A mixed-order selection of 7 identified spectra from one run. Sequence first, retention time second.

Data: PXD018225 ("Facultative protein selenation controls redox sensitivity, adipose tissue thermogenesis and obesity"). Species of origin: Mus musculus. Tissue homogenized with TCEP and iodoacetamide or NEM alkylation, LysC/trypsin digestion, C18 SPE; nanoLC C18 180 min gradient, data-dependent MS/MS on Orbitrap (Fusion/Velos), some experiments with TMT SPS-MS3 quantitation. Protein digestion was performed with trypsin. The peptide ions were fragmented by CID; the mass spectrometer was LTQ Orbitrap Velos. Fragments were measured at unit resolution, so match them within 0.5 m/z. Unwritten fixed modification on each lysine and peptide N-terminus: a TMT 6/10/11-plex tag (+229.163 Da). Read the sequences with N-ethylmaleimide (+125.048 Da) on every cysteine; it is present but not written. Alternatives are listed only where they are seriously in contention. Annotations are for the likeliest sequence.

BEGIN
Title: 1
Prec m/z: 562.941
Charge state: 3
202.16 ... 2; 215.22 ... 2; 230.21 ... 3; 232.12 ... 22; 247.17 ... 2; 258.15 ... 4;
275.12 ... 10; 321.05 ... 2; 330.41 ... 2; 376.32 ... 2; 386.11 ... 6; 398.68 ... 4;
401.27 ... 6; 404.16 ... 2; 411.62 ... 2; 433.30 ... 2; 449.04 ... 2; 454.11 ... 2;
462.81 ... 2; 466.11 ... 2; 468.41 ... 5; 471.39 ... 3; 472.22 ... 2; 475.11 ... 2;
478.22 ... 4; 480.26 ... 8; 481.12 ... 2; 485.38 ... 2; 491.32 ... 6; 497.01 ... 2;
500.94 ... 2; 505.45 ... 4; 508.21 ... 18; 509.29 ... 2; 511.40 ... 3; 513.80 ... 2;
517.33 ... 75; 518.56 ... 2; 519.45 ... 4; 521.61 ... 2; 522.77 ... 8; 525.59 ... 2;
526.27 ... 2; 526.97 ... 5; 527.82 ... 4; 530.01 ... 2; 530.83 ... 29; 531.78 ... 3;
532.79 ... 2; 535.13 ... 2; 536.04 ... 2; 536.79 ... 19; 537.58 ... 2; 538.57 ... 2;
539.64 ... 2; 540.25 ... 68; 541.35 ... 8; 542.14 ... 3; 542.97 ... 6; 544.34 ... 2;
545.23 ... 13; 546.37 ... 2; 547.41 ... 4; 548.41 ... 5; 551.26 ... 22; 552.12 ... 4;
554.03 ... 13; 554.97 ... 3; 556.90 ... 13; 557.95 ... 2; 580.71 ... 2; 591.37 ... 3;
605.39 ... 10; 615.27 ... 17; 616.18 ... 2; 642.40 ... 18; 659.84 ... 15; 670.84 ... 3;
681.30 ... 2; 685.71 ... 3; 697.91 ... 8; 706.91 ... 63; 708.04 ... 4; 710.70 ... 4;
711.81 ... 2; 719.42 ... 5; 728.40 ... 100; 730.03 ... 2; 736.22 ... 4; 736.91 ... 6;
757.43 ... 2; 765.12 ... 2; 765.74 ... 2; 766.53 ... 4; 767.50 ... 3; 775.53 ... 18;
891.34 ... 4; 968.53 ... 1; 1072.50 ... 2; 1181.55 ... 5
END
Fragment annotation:
ion	m/z
y6 or b9(2+)	728.40
y2	232.12
b6(2+)	536.79
y5	615.27
precursor-18(3+)	556.90
b7(2+) or a3	605.39
y7	891.34
y4	478.22
b8(2+)	670.84
y5 iso1	616.18
Match: HHEYYLHMDGR - 99%
Elution time: 15.5 minutes

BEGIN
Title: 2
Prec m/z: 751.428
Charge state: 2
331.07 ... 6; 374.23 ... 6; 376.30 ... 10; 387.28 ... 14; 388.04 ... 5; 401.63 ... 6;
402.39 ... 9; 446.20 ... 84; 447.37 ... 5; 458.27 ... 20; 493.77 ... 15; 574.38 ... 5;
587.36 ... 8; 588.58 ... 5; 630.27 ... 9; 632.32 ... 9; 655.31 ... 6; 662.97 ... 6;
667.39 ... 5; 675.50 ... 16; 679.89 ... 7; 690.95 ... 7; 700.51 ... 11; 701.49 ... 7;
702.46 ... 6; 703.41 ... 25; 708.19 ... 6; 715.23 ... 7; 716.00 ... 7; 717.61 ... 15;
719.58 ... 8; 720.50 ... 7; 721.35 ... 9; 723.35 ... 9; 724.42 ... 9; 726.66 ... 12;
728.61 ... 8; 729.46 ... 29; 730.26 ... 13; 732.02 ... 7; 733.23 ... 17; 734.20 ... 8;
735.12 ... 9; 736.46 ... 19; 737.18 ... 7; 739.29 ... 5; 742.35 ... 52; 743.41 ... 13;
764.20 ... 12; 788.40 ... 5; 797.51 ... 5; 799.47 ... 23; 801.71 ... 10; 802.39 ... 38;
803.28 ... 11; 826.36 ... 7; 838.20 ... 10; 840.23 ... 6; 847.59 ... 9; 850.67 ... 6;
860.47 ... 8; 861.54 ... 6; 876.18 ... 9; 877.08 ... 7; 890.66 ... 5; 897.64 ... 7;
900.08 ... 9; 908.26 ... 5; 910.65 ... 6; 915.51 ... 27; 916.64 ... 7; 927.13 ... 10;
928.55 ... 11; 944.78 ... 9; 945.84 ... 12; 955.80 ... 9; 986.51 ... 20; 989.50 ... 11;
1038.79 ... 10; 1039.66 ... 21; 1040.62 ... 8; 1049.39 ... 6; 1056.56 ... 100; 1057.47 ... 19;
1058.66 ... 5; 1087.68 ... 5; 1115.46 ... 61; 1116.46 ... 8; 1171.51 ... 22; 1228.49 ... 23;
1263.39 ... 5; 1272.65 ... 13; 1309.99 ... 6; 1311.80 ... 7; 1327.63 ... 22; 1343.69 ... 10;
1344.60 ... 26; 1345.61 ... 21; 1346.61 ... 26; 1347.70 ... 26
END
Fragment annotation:
ion	m/z
y9	1056.56
b2	446.20
b8	1115.46
precursor-18(2+)	742.35
b5	802.39
b6	915.51
b4	703.41
b9	1228.49
y7	799.47
b10	1327.63
y10	1171.51
b7	986.51
y9 iso1	1057.47
y3	387.28
b5 iso1	803.28
y8	928.55
y6	700.51
y5	587.36
b8 iso1	1116.46
b6 iso1	916.64
b1	331.07
b3	574.38
b2 iso1	447.37
Match: TDQEVLAELVR - 99%
Elution time: 60.8 minutes

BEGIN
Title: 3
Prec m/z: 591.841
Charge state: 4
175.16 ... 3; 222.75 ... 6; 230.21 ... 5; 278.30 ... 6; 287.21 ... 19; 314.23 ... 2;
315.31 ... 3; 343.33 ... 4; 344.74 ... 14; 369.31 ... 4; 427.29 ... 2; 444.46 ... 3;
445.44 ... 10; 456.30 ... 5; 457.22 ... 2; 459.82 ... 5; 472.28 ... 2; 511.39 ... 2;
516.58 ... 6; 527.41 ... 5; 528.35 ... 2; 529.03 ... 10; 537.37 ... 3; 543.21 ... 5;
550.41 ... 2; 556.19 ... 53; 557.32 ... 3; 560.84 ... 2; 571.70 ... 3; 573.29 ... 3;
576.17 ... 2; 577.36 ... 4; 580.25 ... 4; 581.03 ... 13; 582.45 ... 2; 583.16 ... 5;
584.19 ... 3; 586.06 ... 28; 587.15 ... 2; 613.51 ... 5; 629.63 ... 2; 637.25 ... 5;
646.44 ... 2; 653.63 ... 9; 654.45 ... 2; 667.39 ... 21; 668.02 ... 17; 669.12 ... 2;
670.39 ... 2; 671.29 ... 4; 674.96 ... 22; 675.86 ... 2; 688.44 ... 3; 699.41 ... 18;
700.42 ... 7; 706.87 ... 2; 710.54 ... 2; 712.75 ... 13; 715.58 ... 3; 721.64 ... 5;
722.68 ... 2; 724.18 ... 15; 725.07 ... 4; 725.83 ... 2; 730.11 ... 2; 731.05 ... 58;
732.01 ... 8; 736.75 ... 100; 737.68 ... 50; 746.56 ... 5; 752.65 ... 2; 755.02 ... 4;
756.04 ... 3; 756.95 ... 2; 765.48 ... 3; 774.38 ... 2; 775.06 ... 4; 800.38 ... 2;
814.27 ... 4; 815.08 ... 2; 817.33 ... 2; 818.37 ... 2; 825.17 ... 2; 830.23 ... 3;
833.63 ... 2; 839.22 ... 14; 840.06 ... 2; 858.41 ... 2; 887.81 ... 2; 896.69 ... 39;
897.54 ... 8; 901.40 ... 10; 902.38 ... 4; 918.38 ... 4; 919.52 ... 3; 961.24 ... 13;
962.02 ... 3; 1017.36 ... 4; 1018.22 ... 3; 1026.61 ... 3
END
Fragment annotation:
ion	m/z
b15(3+)	731.05
y11(3+)	556.19
b12(2+)	896.69
b7(2+)	586.06
y15(3+)	674.96
b8(2+)	667.39
y4(2+)	287.21
b5	699.41
b9(2+)	724.18
b11(2+)	839.22
y8(3+) or y5(2+)	344.74
b13(2+)	961.24
b6(2+)	529.03
y7-17	901.40
b5 iso1	700.42
b2	456.30
b3	527.41
b1	343.33
y7-17 iso1	902.38
y7	918.38
y4	573.29
y1	175.16
y5	688.44
y6	817.33
b3 iso1	528.35
b2 iso1	457.22
Match: ILAGDKNYITEDELRR - 99%
Elution time: 38.0 minutes

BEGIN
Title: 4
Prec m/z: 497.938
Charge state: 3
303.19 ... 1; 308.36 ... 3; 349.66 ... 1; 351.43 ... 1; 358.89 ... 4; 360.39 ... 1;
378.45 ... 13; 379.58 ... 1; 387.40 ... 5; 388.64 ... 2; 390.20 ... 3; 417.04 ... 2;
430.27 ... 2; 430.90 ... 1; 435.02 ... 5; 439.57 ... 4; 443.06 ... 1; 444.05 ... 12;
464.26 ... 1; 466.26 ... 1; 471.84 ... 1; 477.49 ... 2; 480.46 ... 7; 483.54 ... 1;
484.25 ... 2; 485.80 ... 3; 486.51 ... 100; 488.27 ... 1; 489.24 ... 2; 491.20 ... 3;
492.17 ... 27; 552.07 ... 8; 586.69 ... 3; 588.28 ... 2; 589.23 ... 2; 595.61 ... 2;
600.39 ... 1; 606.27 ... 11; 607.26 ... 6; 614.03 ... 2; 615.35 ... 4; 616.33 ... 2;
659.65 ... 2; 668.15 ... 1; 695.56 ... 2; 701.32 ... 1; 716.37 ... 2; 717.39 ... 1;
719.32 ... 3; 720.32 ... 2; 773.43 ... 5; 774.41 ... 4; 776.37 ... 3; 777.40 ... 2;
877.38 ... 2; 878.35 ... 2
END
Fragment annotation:
ion	m/z
b6-18(2+)	378.45
b7(2+)	444.05
y5	606.27
y5 iso1	607.26
b6(2+)	387.40
b6	773.43
b4	615.35
y4	491.20
y6	719.32
y3	390.20
y7	776.37
y5-18	588.28
y8	877.38
b4 iso1	616.33
Match: GTVQTGLDTSQR - 99%
Elution time: 16.9 minutes

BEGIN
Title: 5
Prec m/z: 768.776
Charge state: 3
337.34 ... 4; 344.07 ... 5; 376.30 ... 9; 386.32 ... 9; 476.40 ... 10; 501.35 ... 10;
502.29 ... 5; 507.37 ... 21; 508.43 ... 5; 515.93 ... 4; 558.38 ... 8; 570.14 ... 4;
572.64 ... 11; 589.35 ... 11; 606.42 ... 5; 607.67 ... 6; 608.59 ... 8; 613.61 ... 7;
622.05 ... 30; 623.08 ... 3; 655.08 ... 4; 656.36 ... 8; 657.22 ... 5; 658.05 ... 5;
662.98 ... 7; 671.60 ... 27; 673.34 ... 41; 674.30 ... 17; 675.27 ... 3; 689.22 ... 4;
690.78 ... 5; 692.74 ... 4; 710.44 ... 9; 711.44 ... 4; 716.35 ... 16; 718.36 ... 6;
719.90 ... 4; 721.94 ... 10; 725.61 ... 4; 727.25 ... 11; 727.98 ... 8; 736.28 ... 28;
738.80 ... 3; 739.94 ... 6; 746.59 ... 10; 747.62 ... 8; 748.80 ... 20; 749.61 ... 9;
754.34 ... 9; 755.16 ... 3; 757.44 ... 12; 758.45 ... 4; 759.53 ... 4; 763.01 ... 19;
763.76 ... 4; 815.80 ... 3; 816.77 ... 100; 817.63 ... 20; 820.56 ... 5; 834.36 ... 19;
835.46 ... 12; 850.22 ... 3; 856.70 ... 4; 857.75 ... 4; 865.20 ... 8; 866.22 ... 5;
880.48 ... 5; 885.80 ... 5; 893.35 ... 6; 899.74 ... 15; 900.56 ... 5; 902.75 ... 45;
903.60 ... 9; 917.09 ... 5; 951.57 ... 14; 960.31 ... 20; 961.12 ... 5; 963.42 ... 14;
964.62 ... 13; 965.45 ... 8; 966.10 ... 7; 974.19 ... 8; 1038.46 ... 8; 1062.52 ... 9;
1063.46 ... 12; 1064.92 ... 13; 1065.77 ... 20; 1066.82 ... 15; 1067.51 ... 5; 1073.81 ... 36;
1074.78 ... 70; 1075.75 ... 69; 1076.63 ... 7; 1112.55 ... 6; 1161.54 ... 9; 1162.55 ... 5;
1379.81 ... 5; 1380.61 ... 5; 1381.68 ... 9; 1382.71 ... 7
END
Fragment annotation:
ion	m/z
y9(2+)	816.77
y11(2+)	902.75
b4	673.34
b7(2+)	622.05
b9(2+)	736.28
b8(2+)	671.60
y2	507.37
y12(2+)	960.31
precursor-18(3+)	763.01
y4	834.36
b4 iso1	674.30
b11(2+)	899.74
y5	963.42
y4 iso1	835.46
y3-17	589.35
b2	501.35
y7	1161.54
y1	376.30
y6	1062.52
b1	386.32
b3	558.38
b4-17	656.36
y7 iso1	1162.55
y2 iso1	508.43
y3	606.42
Match: RDGDKLVVECVMK - 99%
Elution time: 49.3 minutes

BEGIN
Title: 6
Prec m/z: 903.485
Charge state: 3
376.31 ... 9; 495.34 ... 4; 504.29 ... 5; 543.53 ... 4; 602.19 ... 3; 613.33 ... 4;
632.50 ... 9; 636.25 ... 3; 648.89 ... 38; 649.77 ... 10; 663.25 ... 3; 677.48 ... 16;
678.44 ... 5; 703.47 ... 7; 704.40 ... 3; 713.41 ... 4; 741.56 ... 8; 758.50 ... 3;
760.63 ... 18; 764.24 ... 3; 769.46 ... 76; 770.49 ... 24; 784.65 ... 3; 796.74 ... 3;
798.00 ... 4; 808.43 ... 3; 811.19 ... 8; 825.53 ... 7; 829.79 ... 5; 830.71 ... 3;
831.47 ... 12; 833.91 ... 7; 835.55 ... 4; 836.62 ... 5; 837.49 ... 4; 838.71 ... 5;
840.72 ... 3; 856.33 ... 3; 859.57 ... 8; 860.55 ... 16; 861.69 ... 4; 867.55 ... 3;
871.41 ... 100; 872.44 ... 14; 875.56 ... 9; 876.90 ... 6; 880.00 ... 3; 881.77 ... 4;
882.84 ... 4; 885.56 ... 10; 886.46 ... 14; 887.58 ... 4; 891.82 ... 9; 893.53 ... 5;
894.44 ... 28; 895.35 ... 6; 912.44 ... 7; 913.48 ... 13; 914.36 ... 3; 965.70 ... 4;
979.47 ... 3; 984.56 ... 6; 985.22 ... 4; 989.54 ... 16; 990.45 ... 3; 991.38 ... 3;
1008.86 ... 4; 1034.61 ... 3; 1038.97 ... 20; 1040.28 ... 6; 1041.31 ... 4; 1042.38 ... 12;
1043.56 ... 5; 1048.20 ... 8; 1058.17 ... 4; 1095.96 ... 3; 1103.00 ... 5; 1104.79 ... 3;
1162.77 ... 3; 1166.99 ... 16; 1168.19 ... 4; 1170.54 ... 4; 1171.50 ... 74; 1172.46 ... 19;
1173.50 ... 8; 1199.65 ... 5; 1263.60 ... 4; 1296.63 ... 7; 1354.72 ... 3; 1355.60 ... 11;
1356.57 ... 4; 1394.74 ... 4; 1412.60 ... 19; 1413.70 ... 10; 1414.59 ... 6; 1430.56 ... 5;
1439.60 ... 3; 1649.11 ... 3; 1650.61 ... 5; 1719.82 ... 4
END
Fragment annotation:
ion	m/z
y13(2+)	769.46
b9	1171.50
y10(2+)	648.89
b19(2+)	1038.97
b9 iso1	1172.46
b12	1412.60
y13-18(2+)	760.63
y11(2+)	677.48
b15(2+)	860.55
y7	989.54
b21(2+)	1166.99
b7	913.48
b8	1042.38
y5	831.47
b11	1355.60
y6-17 or a7	885.56
b12 iso1	1413.70
y3	632.50
y1	376.31
y10	1296.63
y14(2+)	833.91
y4	703.47
y17(2+)	984.56
b20(2+)	1103.00
y2	504.29
b8 iso1	1043.56
y9	1199.65
b15	1719.82
b11 iso1	1356.57
b4	613.33
y4 iso1	704.40
b7 iso1	914.36
y7 iso1	990.45
Match: AAQLQGDEEPSGPPLSAQAQQK - 99%
Elution time: 32.6 minutes

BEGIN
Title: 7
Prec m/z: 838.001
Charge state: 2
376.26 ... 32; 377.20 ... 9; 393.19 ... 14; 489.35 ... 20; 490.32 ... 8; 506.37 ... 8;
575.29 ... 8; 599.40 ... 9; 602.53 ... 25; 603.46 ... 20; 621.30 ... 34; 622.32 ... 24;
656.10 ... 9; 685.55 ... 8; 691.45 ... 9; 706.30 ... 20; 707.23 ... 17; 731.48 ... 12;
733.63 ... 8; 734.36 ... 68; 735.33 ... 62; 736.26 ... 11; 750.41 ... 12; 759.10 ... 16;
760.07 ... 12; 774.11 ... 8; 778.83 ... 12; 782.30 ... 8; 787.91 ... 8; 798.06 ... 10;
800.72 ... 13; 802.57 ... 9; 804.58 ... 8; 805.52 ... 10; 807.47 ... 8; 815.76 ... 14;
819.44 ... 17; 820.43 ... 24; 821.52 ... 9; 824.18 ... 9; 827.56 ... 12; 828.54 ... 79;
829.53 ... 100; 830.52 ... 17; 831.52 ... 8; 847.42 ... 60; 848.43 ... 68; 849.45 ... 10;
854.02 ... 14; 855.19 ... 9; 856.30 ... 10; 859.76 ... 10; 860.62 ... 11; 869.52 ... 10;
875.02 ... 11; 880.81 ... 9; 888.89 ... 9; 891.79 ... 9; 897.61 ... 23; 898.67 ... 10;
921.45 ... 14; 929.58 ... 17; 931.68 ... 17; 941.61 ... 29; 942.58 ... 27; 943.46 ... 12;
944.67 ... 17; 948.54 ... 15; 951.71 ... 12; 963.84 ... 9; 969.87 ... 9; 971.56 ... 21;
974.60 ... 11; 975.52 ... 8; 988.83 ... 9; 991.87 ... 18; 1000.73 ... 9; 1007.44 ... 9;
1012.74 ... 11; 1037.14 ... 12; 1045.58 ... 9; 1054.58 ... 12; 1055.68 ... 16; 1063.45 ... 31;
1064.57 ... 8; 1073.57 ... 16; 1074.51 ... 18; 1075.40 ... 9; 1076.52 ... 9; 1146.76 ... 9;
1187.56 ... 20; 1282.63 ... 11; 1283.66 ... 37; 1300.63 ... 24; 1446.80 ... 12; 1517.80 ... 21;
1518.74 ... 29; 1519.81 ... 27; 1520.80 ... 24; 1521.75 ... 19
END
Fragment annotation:
ion	m/z
y5	828.54
b3	734.36
b4	847.42
b2	621.30
y1	376.26
y6	941.61
y3	602.53
a3	706.30
y2	489.35
b6	1073.57
b1	393.19
y4	731.48
y7	1054.58
y1 iso1	377.20
y2 iso1	490.32
Match: YCLLPEILK - 99%
Elution time: 124.9 minutes